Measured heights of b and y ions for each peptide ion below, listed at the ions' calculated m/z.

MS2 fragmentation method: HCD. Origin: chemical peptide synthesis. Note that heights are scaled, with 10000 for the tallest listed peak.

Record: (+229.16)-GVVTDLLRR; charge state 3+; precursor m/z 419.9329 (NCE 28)
175.119;1200 y_1
222.656;200 y_3++
279.198;10000 y_4++
331.220;100 y_2
336.711;200 y_5++
386.260;500 b_2
485.328;300 b_3
542.340;300 b_8++
701.403;900 b_5

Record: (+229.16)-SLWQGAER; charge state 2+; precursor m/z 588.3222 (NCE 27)
175.119;10000 y_1
317.202;2800 b_1
430.286;2600 b_2
432.220;1300 y_4
560.279;1300 y_5
616.366;2800 b_3
744.424;2400 b_4
746.358;2100 y_6
801.446;1700 b_5
859.442;1600 y_7
872.483;2800 b_6
1001.525;4500 b_7

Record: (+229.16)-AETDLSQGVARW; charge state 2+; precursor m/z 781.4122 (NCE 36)
205.097;300 y_1
301.207;1700 b_1
361.198;400 y_2
430.250;2100 b_2
432.235;600 y_3
531.298;900 b_3
588.325;900 y_5
646.325;7402 b_4
679.367;2400 b_11++
716.384;500 y_6
759.409;10000 b_5
846.441;2000 b_6
916.500;6699 y_8
974.499;1200 b_7
1031.521;4099 b_8
1130.589;1200 b_9
1132.575;2000 y_10
1201.626;900 b_10
1261.617;1400 y_11

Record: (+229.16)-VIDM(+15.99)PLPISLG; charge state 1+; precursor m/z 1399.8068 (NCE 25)
442.323;1300 b_2
486.292;1400 y_5
557.350;6899 b_3
696.429;1100 y_7
704.385;3999 b_4
801.438;700 b_5
843.464;800 y_8
914.522;10000 b_6
958.491;300 y_9
1124.659;3701 b_8
1211.691;1400 b_9
1324.775;2700 b_10

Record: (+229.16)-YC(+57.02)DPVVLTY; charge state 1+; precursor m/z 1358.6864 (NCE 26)
393.234;400 b_1
553.264;600 b_2
668.291;10000 b_3
691.403;300 y_6
765.344;300 b_4
864.412;3201 b_5
963.481;6099 b_6
1076.565;5498 b_7
1177.612;3101 b_8

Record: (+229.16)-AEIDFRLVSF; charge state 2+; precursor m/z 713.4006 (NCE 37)
166.086;500 y_1
253.118;800 y_2
301.207;900 b_1
430.250;1600 b_2
481.269;1300 b_6++
537.811;400 b_7++
543.334;1100 b_3
587.345;600 b_8++
621.372;2100 y_5
630.861;700 b_9++
658.361;9902 b_4
768.440;10000 y_6
805.429;600 b_5
883.467;600 y_7
996.551;900 y_8
1125.594;800 y_9

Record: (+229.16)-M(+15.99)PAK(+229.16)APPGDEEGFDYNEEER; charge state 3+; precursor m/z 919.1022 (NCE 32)
175.119;4099 y_1
304.162;5298 y_2
377.206;5801 b_1
433.204;2000 y_3
451.780;1899 b_4++
487.299;8799 b_5++
535.825;1600 b_6++
562.247;600 y_4
612.862;700 b_8++
670.376;5098 b_9++
676.290;1100 y_5
734.897;900 b_10++
799.418;2000 b_11++
827.929;900 b_12++
839.353;10000 y_6
843.332;700 y_14++
891.858;9502 y_15++
901.463;600 b_13++
902.553;1100 b_4
954.380;1000 y_7
958.977;3701 b_14++
973.591;1899 b_5
1101.448;500 y_8
1106.006;700 y_17++
1158.470;2300 y_9
1190.051;6602 y_19++
1226.573;700 b_18++
1287.512;1400 y_10
1291.094;600 b_19++
1416.555;2900 y_11
1531.582;600 y_12
1685.656;700 y_14
1782.709;600 y_15

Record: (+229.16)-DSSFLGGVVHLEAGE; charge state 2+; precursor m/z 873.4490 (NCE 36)
148.060;500 y_1
205.082;500 y_2
276.119;600 y_3
345.197;1400 b_1
405.162;200 y_4
432.229;500 b_2
518.246;300 y_5
519.261;1200 b_3
614.322;500 y_12++
614.830;9600 b_10++
655.305;1899 y_6
666.330;2500 b_4
671.372;2600 b_11++
735.893;3799 b_12++
754.373;300 y_7
771.412;1200 b_13++
779.414;2600 b_5
799.922;400 b_14++
836.435;1400 b_6
893.457;8701 b_7
910.463;100 y_9
967.484;100 y_10
992.525;9302 b_8
1091.593;10000 b_9
1228.652;300 b_10

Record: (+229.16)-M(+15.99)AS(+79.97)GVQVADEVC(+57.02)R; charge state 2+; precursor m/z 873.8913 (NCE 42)
175.119;5098 y_1
335.150;1300 y_2
377.206;1400 b_1
434.218;3501 y_3
448.243;200 b_2
563.261;10000 y_4
678.288;1200 y_5
749.325;1300 y_6
848.393;1000 y_7
976.452;700 y_8
1075.520;400 y_9
1132.542;1300 y_10
1412.633;200 b_11